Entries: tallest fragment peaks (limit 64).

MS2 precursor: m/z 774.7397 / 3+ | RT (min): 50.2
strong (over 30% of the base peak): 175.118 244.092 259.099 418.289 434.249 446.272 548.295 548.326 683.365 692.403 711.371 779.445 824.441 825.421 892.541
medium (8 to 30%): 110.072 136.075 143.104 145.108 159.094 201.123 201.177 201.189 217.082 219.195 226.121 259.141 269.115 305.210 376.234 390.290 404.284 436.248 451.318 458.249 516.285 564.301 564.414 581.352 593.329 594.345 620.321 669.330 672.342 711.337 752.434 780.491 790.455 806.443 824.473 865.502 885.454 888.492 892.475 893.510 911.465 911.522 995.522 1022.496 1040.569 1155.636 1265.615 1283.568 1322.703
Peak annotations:
y1 175.12
y4 446.27
y6 692.40
y7 779.45
y8 892.54
b1 434.25
b2 548.30
b3 711.37
b4 824.44
b5 911.47
y2-NH3 259.14
b4-H2O 806.44
b6-H2O 1022.50
b8-H2O 1265.62
a3 683.37
immonium Y 136.08
intact tag 305.21
Ranking:
1) (itraq8)-ENYLSEQDFISVFGITR: almost certain, 99%
Mods: an iTRAQ 8-plex tag on the N-terminus
Molecular formula: C98[13C]7H160N25[15N]O33
Monoisotopic mass: 2321.1846 Da
Precursor error: +5.4 ppm
Cleavages seen: 10 of 16
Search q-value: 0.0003
Protein match: HP domain-containing protein (AVIL, A0ABI7X9F4)
Protein's organism: Felis catus
Measured neutral mass: 2321.197 Da
Residues the ladder does not order: E6-F9, V12-F13, G14-T16

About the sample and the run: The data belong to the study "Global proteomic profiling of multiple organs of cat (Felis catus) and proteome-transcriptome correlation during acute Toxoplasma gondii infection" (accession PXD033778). The origin of the sample is Felis catus. The sample: time: 7 days post-infection. Digest: trypsin. The instrument was TripleTOF 5600.